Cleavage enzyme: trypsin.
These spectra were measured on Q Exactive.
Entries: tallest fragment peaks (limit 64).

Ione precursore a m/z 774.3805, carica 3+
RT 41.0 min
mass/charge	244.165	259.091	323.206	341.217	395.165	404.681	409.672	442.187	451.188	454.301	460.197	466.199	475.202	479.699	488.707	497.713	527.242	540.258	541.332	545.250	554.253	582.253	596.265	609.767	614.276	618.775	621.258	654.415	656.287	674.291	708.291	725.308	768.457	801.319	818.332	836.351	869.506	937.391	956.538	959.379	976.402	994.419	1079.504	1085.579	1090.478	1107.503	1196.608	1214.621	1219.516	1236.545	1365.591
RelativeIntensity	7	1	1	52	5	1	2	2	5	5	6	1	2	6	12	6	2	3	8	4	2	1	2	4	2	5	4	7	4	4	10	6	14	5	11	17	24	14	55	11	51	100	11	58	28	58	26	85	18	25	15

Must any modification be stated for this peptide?
No reportable modification.

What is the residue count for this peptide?
21 amino acid residues.

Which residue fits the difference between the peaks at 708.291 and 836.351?
gap=128.060; residue=glutamine (Q); residue mass=128.059

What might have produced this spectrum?
QEHPESQTGIEESTNLSLPPK 0.99

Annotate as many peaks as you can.
994.419 is b9+ | 1214.621 is y11+ | 1085.579 is y10+ | 1107.503 is b10+ | 956.538 is y9+ | 341.217 is y3+ | 976.402 is b9-H2O+ | 1090.478 is b10-NH3+ | 1196.608 is y11-H2O+ | 1236.545 is b11+ | 869.506 is y8+ | 1219.516 is b11-NH3+ | 836.351 is b7+ | 1365.591 is b12+ | 768.457 is y7+ | 937.391 is b8+ | 488.707 is b9-H2O++ | 818.332 is b7-H2O+ | 1079.504 is b20-NH3++ | 708.291 is b6+ | 541.332 is y5+ | 654.415 is y6+ | 244.165 is y2+ | 460.197 is b8-H2O++ | 497.713 is b9++ | 454.301 is y4+ | 618.775 is b11++ | 395.165 is b3+ | 674.291 is b12-H2O++ | 545.250 is b10-H2O++ | 609.767 is b11-H2O++ | 621.258 is b5+ | 554.253 is b10++ | 409.672 is b7-H2O++ | 323.206 is y3-H2O+ | 259.091 is int EE